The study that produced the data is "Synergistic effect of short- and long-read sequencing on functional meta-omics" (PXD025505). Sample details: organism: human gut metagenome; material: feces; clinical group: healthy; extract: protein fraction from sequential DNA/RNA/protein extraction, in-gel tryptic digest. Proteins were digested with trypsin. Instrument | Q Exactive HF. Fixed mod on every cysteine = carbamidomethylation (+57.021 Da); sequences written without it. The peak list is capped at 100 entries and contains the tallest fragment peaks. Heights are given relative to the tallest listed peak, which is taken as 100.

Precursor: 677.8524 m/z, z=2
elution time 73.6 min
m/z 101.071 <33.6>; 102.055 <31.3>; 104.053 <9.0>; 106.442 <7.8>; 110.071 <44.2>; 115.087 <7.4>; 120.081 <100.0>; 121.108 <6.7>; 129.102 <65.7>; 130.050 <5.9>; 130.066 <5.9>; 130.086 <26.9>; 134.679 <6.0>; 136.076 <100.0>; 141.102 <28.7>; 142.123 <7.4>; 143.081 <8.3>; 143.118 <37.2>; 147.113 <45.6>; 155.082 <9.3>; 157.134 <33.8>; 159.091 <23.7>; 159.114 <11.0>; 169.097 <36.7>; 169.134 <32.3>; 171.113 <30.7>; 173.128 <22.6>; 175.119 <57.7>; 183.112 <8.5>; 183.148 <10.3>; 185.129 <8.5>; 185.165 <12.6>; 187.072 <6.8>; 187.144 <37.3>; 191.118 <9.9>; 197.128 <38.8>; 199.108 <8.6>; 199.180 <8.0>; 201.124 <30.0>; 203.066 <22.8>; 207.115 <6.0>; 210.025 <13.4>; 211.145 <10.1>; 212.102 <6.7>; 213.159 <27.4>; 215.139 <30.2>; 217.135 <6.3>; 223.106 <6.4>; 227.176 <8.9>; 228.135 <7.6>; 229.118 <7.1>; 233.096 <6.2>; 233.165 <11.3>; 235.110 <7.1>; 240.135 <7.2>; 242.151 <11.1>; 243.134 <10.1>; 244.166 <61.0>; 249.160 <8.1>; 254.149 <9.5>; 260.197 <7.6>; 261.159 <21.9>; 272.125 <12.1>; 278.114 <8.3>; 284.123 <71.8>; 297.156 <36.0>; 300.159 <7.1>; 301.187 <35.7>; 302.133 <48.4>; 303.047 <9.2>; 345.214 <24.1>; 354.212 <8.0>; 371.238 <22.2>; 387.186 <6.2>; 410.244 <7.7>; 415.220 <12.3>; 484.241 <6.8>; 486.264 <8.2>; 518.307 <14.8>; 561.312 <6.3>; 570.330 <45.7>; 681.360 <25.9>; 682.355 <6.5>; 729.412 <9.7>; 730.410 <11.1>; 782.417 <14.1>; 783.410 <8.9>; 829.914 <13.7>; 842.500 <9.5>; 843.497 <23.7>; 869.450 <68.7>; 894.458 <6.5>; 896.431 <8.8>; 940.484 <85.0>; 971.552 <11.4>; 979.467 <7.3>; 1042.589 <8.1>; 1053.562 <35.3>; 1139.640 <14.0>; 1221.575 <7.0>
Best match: DSVLASTYFPVR
Confidence in the match: 99%
Also possible: n/a
Mods: none; Molecular formula: C62H95N15O19; Theoretical neutral mass: 1353.6929 Da; Precursor error: -1.9 ppm; Share of listed intensity explained: 32%; Cleavages seen: 8 of 11; Measured neutral mass: 1353.690 Da
Matched peaks: [(175.119, "y1"), (371.238, "y3"), (518.307, "y4"), (782.417, "y6"), (869.450, "y7"), (940.484, "y8"), (1053.562, "y9"), (203.066, "b2"), (302.133, "b3"), (415.220, "b4"), (354.212, "y3-NH3"), (284.123, "b3-H2O"), (120.081, "imm F"), (136.076, "imm Y")]